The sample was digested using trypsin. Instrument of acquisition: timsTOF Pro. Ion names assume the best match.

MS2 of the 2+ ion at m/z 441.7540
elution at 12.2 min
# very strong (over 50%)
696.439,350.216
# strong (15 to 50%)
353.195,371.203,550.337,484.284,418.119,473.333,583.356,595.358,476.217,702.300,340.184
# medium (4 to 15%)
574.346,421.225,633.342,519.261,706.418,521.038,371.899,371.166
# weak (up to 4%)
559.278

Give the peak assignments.
371.203 = y(3); 484.284 = y(4); 583.356 = y(5); 696.439 = y(6); 353.195 = y(3)-H2O; 350.216 = int. VLH

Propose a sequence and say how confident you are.
GEIVLHSK
Confidence: near certain
Other contenders: none found

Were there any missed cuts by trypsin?
Count: 0.

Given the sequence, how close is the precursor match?
Error in ppm: -4.1 (calculated m/z 441.7558).

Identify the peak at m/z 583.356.
The m/z 583.356 peak is y(5), meaning the last 5 residues (VLHSK), charge 1+.

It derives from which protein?
histidine kinase (SAMN05444388_104230, A0A1M5MNF0), residues 724 to 731.